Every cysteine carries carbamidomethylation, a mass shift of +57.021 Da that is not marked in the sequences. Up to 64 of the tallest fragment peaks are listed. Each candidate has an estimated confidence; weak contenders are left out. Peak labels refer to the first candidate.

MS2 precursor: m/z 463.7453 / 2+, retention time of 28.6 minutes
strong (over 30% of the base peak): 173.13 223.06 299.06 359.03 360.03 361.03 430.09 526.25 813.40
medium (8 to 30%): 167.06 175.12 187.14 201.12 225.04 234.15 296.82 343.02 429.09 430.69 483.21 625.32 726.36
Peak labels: y2 = 234.15 | y4 = 526.25 | y5 = 625.32 | y6 = 726.36 | y7 = 813.40 | b2 = 201.12 | a2 = 173.13
Peptide matches:
#1 ISTVYESK	near certain
Elemental formula: C41H67N9O15; Calculated monoisotopic mass: 925.4757 Da; Error: +0.4 ppm; Explained intensity: 31%; Bond coverage: 5 of 7; Protein: 2-amino-4-hydroxy-6-hydroxymethyldihydropteridine pyrophosphokinase (folK, O66550); Residues: 35-42; Precursor neutral mass: 925.476 Da

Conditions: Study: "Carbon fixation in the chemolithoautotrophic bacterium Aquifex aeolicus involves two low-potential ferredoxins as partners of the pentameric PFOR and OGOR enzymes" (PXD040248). The sample was taken from Aquifex aeolicus. Protease used: trypsin. The instrument was Q Exactive, and the fragmentation method was HCD.